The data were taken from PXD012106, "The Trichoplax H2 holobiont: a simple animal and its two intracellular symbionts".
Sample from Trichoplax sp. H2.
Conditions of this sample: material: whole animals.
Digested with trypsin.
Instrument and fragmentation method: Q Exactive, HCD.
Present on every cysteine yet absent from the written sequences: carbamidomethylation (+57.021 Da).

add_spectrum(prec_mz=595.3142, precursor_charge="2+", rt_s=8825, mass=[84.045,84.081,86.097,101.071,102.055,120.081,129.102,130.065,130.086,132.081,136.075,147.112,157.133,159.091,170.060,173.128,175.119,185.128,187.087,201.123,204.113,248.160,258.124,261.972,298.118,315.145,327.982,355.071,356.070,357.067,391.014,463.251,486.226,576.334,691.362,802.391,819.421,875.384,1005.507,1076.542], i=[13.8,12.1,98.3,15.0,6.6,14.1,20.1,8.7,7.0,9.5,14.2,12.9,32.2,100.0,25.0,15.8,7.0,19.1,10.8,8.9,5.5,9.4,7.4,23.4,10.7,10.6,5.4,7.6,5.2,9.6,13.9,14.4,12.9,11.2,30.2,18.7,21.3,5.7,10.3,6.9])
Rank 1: IAWQDISQTK [99%]
Modified residues: none
Molecular formula: C53H84N14O17
Precursor error: -0.0 ppm
Matched intensity: 72%
Bond coverage: 8 of 9
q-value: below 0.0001
Order not fixed by the main ion series: S7-Q8
Interpreted peaks: 84.045 -> imm(Q-17) | 84.081 -> imm(K-17) | 86.097 -> imm(L/I) | 101.071 -> imm(Q) | 129.102 -> y1-18 | 130.086 -> y1-17 | 147.112 -> y1 | 157.133 -> a2 | 159.091 -> imm(W) | 173.128 -> internal IS-28 | 185.128 -> b2 | 201.123 -> internal IS | 248.160 -> y2 | 258.124 -> internal AW | 315.145 -> internal WQ | 463.251 -> y4 | 576.334 -> y5 | 691.362 -> y6 | 802.391 -> y7-17 | 819.421 -> y7 | 1005.507 -> y8 | 1076.542 -> y9